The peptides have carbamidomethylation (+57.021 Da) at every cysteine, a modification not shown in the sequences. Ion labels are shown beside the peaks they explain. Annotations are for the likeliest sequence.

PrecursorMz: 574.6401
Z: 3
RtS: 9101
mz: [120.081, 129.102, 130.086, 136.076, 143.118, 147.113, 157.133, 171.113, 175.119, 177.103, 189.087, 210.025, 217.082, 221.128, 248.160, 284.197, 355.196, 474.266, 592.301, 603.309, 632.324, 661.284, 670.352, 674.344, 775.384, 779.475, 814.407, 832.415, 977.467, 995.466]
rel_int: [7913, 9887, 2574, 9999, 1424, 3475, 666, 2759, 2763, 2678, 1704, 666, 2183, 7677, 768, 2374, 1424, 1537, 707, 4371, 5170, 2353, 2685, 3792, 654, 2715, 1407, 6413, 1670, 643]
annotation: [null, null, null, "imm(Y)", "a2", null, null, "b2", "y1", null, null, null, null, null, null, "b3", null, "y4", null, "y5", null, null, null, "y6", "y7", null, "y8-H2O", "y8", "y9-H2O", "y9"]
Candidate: VAIISGSVYGTAEEVAR
Confidence in the match: more likely than not
Other candidates: VAILSGSVYGTAEEVAR - less likely
Mass alone cannot separate the I and L versions.

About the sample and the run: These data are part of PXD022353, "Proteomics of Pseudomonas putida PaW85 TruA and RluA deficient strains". The sample analysed here came from Pseudomonas putida KT2440. Sample conditions: strain: PaW85 (KT2440 isogenic); material: whole cells; genotype: wild type; medium: M9 glucose + casamino acids; time: mid-log phase. Proteins were proteolysed with trypsin. The mass spectrometer was LTQ Orbitrap XL.